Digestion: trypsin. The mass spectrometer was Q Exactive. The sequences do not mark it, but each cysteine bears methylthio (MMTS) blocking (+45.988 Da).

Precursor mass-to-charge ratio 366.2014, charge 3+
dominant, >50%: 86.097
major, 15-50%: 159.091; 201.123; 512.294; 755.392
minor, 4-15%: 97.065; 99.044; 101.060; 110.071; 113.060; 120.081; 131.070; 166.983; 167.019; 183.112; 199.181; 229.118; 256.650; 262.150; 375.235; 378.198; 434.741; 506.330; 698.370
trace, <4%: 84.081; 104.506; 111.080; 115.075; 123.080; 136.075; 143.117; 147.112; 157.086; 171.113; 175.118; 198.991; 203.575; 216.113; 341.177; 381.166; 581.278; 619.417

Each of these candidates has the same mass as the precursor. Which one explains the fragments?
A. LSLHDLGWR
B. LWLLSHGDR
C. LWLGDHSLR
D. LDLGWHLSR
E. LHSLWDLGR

D, i.e. LDLGWHLSR. The b and y ions that match come to 2 for A, 1 for B, 4 for C, 10 for D and 1 for E.

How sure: 99%
Assignments:
- imm L/I, 86.10
- y4+, 512.29
- a2+, 201.12
- imm W, 159.09
- y6+, 755.39
- y3+, 375.24
- y4++, 256.65
- b2+, 229.12
- y2+, 262.15
- imm H, 110.07
- y6++, 378.20
- y5+, 698.37
- y7++, 434.74
- y1+, 175.12
- y5-NH3++, 341.18
- int. LG, 171.11
- int. GWH, 381.17
- int. LG-CO, 143.12